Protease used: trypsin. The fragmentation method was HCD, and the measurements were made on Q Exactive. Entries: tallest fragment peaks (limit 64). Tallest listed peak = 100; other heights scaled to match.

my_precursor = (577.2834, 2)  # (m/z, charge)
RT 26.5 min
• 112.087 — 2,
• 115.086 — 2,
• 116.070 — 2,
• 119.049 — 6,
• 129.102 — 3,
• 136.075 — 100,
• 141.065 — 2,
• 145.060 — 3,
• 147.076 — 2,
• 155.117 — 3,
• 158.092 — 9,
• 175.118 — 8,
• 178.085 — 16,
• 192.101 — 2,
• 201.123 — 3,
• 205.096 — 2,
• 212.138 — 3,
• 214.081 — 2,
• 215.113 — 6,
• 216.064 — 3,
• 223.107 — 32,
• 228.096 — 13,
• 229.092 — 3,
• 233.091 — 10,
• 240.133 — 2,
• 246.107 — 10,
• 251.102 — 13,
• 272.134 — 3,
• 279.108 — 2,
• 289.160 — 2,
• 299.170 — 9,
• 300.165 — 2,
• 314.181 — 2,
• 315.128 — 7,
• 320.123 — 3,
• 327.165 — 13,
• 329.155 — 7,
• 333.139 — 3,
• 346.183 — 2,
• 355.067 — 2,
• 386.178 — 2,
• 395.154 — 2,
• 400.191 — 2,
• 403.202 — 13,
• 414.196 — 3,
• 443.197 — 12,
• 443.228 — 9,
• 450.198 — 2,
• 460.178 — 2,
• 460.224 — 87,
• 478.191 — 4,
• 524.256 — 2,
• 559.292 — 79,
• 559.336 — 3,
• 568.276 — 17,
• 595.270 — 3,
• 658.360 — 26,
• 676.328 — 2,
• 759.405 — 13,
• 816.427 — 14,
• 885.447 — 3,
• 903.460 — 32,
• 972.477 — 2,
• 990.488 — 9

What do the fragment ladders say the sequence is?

For precursor m/z 577.2834 and charge 2+: neutral mass 1152.552 Da.

y ladder as read from the C-terminus, with water plus a proton (19.018) as the base:
y1 175.118: +156.100 = R
y ion 289.160: +114.042 = tentatively N, or G + G
y ion 346.183: +57.023 = G
y ion 403.202: +57.019 = G
y ion 460.224: +57.022 = G
y ion 559.292: +99.068 = V
y ion 658.360: +99.068 = V
y ion 759.405: +101.045 = T
y ion 816.427: +57.022 = G
y ion 903.460: +87.033 = S
y ion 990.488: +87.028 = S
From the final y ion to the whole peptide (MH+): 163.07 = Y

b ions in order from the N-terminus, measured from a proton (1.007):
b2 251.102: +250.095 = a mass that would fit S + Y
b4 395.154: +144.052 = a mass that would fit G + S
b6 595.270: +200.116 = a mass that would fit L/I + S, or T + V

That gives YSSGTVVGGG<gap 114.042>R; these steps do not settle the rest.

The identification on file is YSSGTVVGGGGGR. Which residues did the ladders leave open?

114.042 Da is GG, whose residues add up to 114.043.
Calculated mass 1152.552 Da; observed 1152.552 Da.

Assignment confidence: 99%
Fragment assignments:
imm Y	136.075
y6	460.224
y7	559.292
a2	223.107
y11	903.460
y8	658.360
parent-H2O++	568.276
y10	816.427
y9	759.405
b2	251.102
int(SGT-H2O)	228.096
y5	403.202
y6-NH3	443.197
b2-H2O	233.091
int(SGT)	246.107
y11-H2O++	443.228
y12	990.488
y1-NH3	158.092
y1	175.118
y4-NH3	329.155
y2-NH3	215.113
b5-H2O	478.191
b3-H2O	320.123
y3-NH3	272.134
y11-H2O	885.447
b6	595.270
int(SG)	145.060
int(SSGT)	333.139
int(TV)	201.123
int(GGGG)	229.092
y3	289.160
b7-H2O	676.328
y5-NH3	386.178
imm R-NH3	112.087
b4	395.154
y12-H2O	972.477
y4	346.183